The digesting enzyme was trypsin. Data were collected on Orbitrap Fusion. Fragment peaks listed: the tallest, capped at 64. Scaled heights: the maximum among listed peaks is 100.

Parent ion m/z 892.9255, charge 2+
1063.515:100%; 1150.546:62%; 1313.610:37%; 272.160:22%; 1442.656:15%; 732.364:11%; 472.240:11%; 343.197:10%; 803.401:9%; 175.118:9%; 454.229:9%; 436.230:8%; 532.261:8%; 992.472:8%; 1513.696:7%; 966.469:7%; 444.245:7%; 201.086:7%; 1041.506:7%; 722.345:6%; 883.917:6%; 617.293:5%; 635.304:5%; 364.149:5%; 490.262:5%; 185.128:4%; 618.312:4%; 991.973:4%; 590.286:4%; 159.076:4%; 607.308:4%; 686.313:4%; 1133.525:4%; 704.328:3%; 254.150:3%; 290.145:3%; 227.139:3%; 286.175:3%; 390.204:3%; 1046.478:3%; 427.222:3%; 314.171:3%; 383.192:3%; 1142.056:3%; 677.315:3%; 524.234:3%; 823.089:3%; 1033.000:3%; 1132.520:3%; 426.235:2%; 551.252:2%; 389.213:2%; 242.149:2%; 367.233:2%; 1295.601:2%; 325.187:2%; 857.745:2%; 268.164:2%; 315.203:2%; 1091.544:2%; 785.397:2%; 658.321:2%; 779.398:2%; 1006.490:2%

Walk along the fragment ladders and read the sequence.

From precursor m/z 892.9255 and charge 2+, the neutral mass comes to 1783.836 Da.

Start at 19.018 (water plus a proton) and follow the y series from the C-terminus:
y1 175.118: +156.100 = R
y2 290.145: +115.027 = D
y3 389.213: +99.068 = V
y4 490.262: +101.049 = T
y6 732.364: +242.102 = possibly N + Q
y7 803.401: +71.037 = A
y8 966.469: +163.068 = Y
y9 1063.515: +97.046 = P
y10 1150.546: +87.031 = S
y11 1313.610: +163.064 = Y
y12 1442.656: +129.046 = E
y13 1513.696: +71.040 = A
What remains between the final y ion and the whole peptide (MH+)? 271.15 = possibly D + R

b series (read from the N-terminus; start 1.007, a proton):
b2 159.076: +158.069 = possibly A + S, or G + T
b3 272.160: +113.084 = L/I
b4 343.197: +71.037 = A
b5 472.240: +129.043 = E
b6 635.304: +163.064 = Y
b? 1295.601: +660.297 = a gap of unknown composition

Together the steps give [gap 158.069]LAEYSPYA[gap 242.102]TVDR, with each open stretch written as its mass. Leu and Ile weigh the same, so both are written L.

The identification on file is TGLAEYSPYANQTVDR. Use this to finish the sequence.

158.069: TG, 158.069 by calculation
242.102: NQ, 242.102 by calculation
Its calculated mass is 1783.838 Da, and the precursor gives 1783.836.

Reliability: 99%
Fragment annotation: y1 +R (175.118), y2 +D (290.145), y3 +V (389.213), y4 +T (490.262), y6 +NQ (732.364), y7 +A (803.401), y8 +Y (966.469), y9 +P (1063.515), y9 2+ (532.261), y10 +S (1150.546), y11 +Y (1313.610), y12 +E (1442.656), y13 +A (1513.696), b2 +TG (159.076), b3 +L (272.160), b4 +A (343.197), b5 +E (472.240), b6 +Y (635.304), b12 (1295.601), y7-H2O (785.397), y10-NH3 (1133.525), b3-H2O (254.150), b4-H2O (325.187), b5-H2O (454.229), b6-H2O (617.293), b7-H2O (704.328), a4 (315.203), a5 (444.245), a6 (607.308), prec-H2O 2+ (883.917), internal-LA (185.128), internal-AE (201.086), internal-GLA (242.149), internal-LAE (314.171), internal-AEY (364.149)